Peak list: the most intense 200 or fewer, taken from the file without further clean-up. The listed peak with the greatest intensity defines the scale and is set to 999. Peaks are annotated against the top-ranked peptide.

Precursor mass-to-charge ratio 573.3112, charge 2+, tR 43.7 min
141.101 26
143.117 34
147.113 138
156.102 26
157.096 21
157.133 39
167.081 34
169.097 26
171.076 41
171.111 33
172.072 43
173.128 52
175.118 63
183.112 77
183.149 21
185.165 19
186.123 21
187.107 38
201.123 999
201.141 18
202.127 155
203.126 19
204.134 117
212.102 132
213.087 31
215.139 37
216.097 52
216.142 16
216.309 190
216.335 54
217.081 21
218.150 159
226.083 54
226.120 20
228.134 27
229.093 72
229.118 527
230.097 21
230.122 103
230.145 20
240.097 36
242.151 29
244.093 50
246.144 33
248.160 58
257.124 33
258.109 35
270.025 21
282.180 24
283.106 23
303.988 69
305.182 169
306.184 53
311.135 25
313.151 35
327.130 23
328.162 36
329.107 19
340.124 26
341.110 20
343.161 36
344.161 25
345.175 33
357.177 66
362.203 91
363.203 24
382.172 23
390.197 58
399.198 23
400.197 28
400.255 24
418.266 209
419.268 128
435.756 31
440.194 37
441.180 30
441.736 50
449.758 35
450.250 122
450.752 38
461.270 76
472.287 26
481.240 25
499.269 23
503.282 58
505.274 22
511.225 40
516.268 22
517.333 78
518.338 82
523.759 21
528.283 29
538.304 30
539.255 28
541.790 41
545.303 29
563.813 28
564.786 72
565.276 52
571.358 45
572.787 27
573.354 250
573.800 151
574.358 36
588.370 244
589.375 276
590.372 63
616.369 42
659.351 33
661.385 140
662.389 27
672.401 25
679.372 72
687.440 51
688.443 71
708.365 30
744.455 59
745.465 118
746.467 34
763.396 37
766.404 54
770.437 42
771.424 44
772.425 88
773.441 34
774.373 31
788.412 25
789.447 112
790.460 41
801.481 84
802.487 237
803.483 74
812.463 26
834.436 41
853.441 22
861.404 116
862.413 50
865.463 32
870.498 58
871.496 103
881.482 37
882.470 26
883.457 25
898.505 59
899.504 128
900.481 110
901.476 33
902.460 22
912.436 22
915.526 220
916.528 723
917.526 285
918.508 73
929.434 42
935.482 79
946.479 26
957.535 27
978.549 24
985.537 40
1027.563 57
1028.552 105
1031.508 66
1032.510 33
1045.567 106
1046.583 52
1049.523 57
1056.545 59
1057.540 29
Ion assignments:
147.113  y1 +K
248.160  y2 +T
362.203  y3 +N
461.270  y4 +V
661.385  y6 +SL
789.447  y7 +Q
229.118  b2 +DL
357.177  b3 +Q
345.175  y3-NH3
772.425  y7-NH3
900.481  y8-NH3
450.250  y8-H2O(2+)
766.404  b7-H2O
201.123  a2
202.127  a2 13C
230.122  b2 13C
450.752  y8-H2O(2+) 13C
662.389  y6 13C
901.476  y8-NH3 13C
Rank 1: DLQQSLVNTK
ID confidence: confident
Error: -0.8 ppm | Cleavages seen: 7 of 9 | From protein: A-kinase anchoring protein 9 (AKAP9, A0A3Q1MK49) | Protein positions: 857-866 | Organism: Bos taurus
Probably co-isolated: VENGGVAVLTGK (2+), giving y2 204.134, y3 305.182, b3 343.161, y4 418.266, y5 517.333, y6 588.370, y7 687.440, y8 744.455, y9 801.481, y10 915.526

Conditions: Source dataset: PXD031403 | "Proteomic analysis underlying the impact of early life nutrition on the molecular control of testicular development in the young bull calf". The sample was prepared from Bos taurus. Recorded for this sample: material: testes parenchyma. Digestion: trypsin. Acquisition: HCD on Q Exactive.